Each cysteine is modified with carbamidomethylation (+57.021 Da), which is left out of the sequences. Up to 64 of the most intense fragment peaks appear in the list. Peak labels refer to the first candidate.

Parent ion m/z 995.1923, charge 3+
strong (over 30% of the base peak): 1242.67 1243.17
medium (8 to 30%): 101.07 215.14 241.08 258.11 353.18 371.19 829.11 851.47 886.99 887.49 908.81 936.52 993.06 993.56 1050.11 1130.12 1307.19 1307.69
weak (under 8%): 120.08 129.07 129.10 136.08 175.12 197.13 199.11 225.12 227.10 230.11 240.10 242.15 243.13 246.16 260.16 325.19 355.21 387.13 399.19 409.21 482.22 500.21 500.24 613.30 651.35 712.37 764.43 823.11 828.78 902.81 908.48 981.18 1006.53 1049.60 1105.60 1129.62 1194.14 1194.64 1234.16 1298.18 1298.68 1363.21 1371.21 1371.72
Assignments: y1 (175.12); y2 (246.16); y5 (651.35); y6 (764.43); y8 (1006.53); y9 (1105.60); y14^2 (851.47); y15^2 (886.99); y16^2 (936.52); y17^2 (993.06); y18^2 (1049.60); y19^2 (1129.62); y20^2 (1194.14); y21^2 (1242.67); y22^2 (1307.19); y23^2 (1371.21); b2 (243.13); b3 (371.19); b4 (500.24); y21-NH3^2 (1234.16); y22-H2O^2 (1298.18); y22-NH3^2 (1298.68); b2-H2O (225.12); b3-H2O (353.18); b4-H2O (482.22); a2 (215.14); internal-PT (199.11); internal-EP (227.10); internal-QE-CO (230.11); internal-QE-H2O (240.10); internal-LQ (242.15); internal-QE (258.11); internal-PTR (355.21); internal-PEC (387.13); internal-PECII (613.30); internal-PECIIV (712.37); imm Q (101.07); imm Y (136.08); y15^2 iso1 (887.49); y17^2 iso1 (993.56); y18^2 iso1 (1050.11); y19^2 iso1 (1130.12); y20^2 iso1 (1194.64); y21^2 iso1 (1243.17); y22^2 iso1 (1307.69); y23^2 iso1 (1371.72)
ID: ELQEPECIIVAPTRELVNQIYLEAR
Confidence: 99%
Modifications: only the fixed ones | Species: Homo sapiens | Precursor neutral mass: 2982.555 Da | Residues the ladder does not order: E1-L2, P12-L16, N18-Q19, Y21-E23

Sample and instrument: The sample under study is from Homo sapiens. Sample details: clinical group: histologically normal; time: fetal; material: ovary; extract: basic reversed-phase peptide fractionation; method: basic reversed-phase fractionation, LTQ Orbitrap Velos; fraction: 16. Proteolysis was carried out with trypsin. Peptide fragmentation: HCD.